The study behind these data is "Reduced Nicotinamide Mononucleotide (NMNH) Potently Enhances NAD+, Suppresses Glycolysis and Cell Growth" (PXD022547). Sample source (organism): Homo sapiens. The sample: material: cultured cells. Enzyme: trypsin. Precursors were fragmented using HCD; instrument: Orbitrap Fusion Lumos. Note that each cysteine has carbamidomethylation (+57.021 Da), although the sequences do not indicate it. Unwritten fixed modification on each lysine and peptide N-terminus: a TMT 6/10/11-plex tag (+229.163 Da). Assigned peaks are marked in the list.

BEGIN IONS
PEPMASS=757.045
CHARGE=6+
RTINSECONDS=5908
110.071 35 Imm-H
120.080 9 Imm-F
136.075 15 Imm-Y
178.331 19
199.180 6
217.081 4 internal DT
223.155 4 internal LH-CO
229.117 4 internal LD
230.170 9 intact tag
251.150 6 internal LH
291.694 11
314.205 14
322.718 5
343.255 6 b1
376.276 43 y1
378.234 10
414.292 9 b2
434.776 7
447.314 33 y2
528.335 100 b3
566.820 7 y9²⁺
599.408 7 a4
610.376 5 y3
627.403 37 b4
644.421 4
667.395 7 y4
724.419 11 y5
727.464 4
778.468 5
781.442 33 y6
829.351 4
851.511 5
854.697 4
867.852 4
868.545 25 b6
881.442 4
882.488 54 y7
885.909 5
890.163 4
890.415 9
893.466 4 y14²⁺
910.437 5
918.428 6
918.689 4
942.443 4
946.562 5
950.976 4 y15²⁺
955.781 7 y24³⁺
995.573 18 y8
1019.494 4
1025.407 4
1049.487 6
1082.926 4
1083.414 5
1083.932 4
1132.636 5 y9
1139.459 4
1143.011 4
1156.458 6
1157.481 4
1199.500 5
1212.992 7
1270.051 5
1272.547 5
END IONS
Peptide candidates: {"LANVQLLDTDGGFVHSDGAISCHDMFDFLHLTGGGYAK": 0.90}
Modified residues: only the fixed ones | Theoretical neutral mass: 4536.2248 Da | Share of listed intensity explained: 70% | Bond coverage: 17 of 37 | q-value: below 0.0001 | Species: Homo sapiens | Order not shown by the fragments: Q5-L6, L7-V14, H15-H23, M25-L29